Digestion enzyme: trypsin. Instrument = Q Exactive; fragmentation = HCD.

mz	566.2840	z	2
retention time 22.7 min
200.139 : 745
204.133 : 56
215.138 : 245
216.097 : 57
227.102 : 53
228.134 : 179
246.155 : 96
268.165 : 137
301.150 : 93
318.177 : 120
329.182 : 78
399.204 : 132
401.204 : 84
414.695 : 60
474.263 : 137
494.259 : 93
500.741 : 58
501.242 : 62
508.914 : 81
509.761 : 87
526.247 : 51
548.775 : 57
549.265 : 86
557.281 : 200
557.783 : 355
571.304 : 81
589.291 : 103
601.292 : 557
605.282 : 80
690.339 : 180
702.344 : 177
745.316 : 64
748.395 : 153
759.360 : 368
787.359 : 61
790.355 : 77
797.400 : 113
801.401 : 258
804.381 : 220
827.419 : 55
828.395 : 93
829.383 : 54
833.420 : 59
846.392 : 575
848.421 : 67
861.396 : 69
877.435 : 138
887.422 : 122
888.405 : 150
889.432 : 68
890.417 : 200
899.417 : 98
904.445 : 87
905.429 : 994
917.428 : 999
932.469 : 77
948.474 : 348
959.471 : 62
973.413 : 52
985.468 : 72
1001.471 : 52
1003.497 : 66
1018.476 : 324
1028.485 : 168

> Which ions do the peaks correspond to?
215.138,b2
216.097,ASG internal
227.102,PE internal
246.155,y2
268.165,b3-H2O
301.150,y5²⁺
414.695,y8-H2O²⁺
500.741,y10-H2O²⁺
501.242,y10-H2O²⁺+i
557.281,precursor-H2O²⁺
601.292,y5
702.344,y6
759.360,y7
846.392,y8
899.417,y9-H2O
917.428,y9
1018.476,y10

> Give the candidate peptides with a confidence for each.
{"ITASGTPEEAR": "99%"}

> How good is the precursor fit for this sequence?
The theoretical value, m/z 566.2857, yields a relative error of -2.9 ppm.